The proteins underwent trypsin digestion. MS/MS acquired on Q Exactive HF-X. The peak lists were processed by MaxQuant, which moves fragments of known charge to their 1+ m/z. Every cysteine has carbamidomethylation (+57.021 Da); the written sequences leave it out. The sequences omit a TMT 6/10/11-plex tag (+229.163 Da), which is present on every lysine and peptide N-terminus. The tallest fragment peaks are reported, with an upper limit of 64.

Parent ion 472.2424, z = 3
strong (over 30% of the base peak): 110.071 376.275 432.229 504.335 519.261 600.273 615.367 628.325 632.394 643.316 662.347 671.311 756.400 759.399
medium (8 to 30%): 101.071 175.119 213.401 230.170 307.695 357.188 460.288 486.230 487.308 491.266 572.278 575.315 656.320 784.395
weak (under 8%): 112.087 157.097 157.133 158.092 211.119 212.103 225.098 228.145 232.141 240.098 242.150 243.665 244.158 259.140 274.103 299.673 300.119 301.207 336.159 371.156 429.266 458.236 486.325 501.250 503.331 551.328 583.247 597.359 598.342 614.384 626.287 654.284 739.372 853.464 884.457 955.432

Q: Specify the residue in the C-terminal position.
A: It is arginine (R).

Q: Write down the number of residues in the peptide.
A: Length: 11 residues.

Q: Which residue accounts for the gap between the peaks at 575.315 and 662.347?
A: Gap: 87.032 | Match: serine (S) | Residue mass: 87.032

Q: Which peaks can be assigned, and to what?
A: 175.119 -> y1, 460.288 -> y4, 575.315 -> y5, 662.347 -> y6, 759.399 -> y7, 432.229 -> b2, 519.261 -> b3, 656.320 -> b4, 955.432 -> b7, 158.092 -> y1-NH3, 259.140 -> y2-NH3, 501.250 -> b3-H2O, 491.266 -> a3, 628.325 -> a4, 274.103 -> int. SDA, 300.119 -> int. PSD, 371.156 -> int. PSDA, 110.071 -> imm. H, 112.087 -> imm. R-NH3, 230.170 -> intact tag

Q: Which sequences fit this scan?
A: {"SDSHPSDALTR": 0.99}

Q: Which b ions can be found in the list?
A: b2, b3, b4 and b7.

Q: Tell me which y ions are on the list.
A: y1, y4, y5, y6 and y7.